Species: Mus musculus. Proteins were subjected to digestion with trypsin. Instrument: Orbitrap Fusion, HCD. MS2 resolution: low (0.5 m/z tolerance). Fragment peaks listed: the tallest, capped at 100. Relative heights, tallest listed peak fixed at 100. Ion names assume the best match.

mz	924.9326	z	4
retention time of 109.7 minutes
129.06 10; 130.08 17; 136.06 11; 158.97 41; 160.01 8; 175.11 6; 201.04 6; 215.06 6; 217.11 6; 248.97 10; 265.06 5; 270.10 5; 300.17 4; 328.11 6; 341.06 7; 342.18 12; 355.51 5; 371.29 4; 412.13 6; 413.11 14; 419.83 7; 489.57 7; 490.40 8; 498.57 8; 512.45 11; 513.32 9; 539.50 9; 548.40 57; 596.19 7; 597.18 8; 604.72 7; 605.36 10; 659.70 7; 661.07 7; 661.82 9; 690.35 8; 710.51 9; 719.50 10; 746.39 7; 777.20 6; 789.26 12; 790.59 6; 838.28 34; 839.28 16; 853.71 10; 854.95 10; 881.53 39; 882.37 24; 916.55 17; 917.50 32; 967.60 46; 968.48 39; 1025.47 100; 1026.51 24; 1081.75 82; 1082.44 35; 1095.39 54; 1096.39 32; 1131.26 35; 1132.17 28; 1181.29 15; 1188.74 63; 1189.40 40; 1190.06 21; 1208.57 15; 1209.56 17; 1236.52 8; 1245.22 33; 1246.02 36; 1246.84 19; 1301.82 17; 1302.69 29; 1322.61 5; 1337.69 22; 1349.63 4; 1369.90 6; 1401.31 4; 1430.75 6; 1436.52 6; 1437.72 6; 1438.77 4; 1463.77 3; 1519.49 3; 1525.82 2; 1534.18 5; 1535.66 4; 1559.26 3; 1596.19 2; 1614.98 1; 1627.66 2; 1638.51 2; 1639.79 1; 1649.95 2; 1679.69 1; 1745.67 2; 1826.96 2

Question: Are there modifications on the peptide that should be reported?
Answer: Modifications to report: none.

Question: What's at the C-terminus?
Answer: Arginine, written R.

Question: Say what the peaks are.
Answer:
y1	175.11
y4	597.18
y10(2+)	659.70
y12(2+)	789.26
y14(2+)	881.53
y16(2+)	967.60
y18(2+)	1081.75
y20(2+)	1188.74
y21(2+)	1245.22
y22(2+)	1301.82
b5	596.19
b6(2+)	355.51
b7	838.28
b7(2+)	419.83
b9	1095.39
b9(2+)	548.40
b10	1208.57
b10(2+)	604.72
b11(2+)	661.82
b12	1436.52
b13	1535.66
b21(2+)	1190.06
y19(2+) or b29(3+)	1131.26
b21-H2O(2+) or y30-H2O(3+)	1181.29
imm(Y)	136.06
imm(W)	158.97
b7 13C	839.28
b9 13C	1096.39
b12 13C	1437.72

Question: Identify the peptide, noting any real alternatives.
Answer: HTEIDNQWAILDVLDTAGQEEFSAMREQYMR (99%)

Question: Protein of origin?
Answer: Ras-related protein M-Ras (Mras, O08989), residues 53 to 83.